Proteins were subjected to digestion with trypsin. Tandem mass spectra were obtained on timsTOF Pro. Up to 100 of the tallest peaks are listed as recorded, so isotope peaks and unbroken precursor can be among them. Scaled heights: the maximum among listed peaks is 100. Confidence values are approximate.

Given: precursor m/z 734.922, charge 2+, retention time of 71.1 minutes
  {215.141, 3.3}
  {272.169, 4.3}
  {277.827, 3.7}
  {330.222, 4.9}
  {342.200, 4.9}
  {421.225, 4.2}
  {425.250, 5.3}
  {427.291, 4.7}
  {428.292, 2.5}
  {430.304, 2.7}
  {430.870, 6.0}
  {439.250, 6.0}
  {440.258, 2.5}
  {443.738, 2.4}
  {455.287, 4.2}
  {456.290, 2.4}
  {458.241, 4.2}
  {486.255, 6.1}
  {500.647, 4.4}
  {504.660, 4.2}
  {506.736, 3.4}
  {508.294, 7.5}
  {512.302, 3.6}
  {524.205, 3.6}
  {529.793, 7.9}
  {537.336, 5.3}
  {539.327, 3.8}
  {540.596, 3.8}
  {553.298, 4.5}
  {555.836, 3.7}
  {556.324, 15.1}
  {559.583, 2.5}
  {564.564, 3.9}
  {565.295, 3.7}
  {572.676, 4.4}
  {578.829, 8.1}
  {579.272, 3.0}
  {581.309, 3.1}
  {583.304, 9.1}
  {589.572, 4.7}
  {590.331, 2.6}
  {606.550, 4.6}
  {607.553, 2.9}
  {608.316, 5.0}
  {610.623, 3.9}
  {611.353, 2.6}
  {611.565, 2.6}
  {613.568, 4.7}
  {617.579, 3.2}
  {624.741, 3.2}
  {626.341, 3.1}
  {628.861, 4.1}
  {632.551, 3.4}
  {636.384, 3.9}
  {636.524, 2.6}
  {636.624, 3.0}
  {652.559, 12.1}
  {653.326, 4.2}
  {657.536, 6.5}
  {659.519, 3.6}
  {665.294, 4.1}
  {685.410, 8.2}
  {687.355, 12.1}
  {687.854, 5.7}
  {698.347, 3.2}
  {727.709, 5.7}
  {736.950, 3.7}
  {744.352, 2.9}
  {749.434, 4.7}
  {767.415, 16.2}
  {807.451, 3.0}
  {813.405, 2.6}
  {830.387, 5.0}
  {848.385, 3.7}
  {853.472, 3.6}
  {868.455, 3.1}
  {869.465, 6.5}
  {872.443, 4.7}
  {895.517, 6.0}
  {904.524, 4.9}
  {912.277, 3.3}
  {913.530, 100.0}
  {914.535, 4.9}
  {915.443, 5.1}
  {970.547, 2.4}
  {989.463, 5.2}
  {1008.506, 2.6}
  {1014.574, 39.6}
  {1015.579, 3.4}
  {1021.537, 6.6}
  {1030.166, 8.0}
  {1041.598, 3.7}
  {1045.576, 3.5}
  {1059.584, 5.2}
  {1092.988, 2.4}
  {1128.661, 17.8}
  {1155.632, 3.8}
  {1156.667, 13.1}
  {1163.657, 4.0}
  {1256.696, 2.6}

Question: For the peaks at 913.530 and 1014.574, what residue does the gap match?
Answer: A residue mass of 101.048, that of threonine (T), matches the observed gap of 101.044.

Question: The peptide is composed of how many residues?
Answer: 14 amino acid residues.

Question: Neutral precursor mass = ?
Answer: M = (m/z − 1.00728) × 2 = 1467.829 Da.

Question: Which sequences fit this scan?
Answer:
1. VLELTPGESIVAIK (strong)

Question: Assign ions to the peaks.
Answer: 913.530 is y9, 1014.574 is y10, 556.324 is b5, 583.304 is int PGESIV, 685.410 is y13++, 1021.537 is b10-H2O, 895.517 is y9-H2O, 342.200 is b3, 914.535 is y9 iso1, 427.291 is a4, 455.287 is b4, 628.861 is y12++, 1015.579 is y10 iso1, 430.304 is y4, 1256.696 is y12, 428.292 is a4 iso1, 456.290 is b4 iso1

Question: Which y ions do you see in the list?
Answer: y4, y9, y10, y12 and y13.

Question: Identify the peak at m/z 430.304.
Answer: m/z 430.304 is assigned as y4, that is, the last 4 residues (VAIK), charge 1+.